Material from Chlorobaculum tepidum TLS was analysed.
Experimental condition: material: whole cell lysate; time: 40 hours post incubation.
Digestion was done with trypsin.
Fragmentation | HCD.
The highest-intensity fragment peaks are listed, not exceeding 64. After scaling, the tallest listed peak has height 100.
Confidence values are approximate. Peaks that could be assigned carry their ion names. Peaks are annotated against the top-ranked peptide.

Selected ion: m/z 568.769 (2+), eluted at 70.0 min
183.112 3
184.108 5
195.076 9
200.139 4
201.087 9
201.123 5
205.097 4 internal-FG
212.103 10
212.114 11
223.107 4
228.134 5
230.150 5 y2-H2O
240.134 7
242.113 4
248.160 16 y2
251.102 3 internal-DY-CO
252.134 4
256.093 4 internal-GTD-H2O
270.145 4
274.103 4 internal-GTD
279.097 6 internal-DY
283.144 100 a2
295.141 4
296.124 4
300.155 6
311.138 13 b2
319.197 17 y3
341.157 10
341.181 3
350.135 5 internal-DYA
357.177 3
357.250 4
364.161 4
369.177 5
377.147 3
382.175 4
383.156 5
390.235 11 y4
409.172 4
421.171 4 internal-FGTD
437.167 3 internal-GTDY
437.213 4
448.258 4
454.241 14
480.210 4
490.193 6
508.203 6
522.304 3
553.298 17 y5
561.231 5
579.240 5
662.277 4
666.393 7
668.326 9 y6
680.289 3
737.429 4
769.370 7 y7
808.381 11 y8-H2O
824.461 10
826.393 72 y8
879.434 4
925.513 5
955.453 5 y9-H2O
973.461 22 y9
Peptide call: YFGTDYAATK [99%]
Molecular formula: C53H73N11O17
Backbone bonds with an ion: 8 of 9
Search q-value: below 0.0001
Protein match: Zeta-carotene desaturase (CT1414, Q8KCK1)
Location: 192-201
Species: Chlorobaculum tepidum
Neutral mass: 1135.523 Da